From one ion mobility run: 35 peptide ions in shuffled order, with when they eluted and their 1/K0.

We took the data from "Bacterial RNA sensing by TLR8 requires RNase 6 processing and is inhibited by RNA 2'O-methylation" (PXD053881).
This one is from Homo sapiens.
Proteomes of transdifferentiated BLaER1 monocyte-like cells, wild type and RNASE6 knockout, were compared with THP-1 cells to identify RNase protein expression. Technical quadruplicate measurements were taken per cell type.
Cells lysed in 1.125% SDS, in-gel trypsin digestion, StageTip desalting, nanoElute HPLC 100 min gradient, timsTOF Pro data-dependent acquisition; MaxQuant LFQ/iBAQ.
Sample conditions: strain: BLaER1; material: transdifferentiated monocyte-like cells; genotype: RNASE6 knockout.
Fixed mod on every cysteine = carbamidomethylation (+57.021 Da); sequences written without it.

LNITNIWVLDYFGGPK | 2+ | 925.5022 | 92.2 min | 1.124
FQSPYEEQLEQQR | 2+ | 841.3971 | 42.8 min | 1.041
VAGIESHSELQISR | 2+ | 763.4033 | 31.3 min | 1.031
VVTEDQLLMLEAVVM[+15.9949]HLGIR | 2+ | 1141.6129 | 93.7 min | 1.365
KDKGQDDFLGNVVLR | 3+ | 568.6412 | 50.5 min | 0.813
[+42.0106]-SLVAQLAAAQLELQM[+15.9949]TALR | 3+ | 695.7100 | 95.2 min | 0.942
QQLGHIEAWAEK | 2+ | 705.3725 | 35.5 min | 1.018
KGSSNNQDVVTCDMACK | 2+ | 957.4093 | 14.5 min | 1.084
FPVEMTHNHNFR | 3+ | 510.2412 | 26.0 min | 0.798
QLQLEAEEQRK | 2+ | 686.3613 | 14.4 min | 0.970
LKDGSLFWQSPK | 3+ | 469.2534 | 45.2 min | 0.758
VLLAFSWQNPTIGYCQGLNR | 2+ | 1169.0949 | 85.5 min | 1.266
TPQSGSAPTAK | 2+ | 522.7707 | 3.2 min | 0.803
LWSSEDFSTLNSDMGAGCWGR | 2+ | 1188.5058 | 81.5 min | 1.229
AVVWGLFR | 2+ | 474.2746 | 73.0 min | 0.803
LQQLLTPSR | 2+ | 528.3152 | 30.4 min | 0.851
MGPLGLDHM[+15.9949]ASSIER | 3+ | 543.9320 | 40.1 min | 0.799
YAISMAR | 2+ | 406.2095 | 23.7 min | 0.756
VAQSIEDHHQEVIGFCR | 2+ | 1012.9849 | 33.1 min | 1.187
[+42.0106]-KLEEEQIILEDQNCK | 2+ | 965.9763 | 52.3 min | 1.131
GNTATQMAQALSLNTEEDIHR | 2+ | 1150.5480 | 64.9 min | 1.260
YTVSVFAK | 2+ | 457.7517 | 38.4 min | 0.787
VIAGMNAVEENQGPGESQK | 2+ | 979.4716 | 34.4 min | 1.127
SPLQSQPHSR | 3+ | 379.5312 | 5.6 min | 0.709
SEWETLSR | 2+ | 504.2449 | 30.5 min | 0.826
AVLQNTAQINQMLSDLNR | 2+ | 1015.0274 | 79.8 min | 1.164
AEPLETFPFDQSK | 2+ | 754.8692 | 67.2 min | 0.994
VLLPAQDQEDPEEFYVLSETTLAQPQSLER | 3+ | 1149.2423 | 87.7 min | 1.260
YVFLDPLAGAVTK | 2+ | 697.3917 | 79.8 min | 0.978
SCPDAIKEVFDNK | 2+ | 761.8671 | 43.8 min | 1.032
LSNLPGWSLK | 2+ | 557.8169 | 62.0 min | 0.892
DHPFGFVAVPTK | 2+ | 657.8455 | 54.6 min | 0.955
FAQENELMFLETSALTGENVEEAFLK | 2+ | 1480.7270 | 94.0 min | 1.441
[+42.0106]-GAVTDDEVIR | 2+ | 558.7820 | 43.5 min | 0.860
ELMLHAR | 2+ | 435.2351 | 13.2 min | 0.790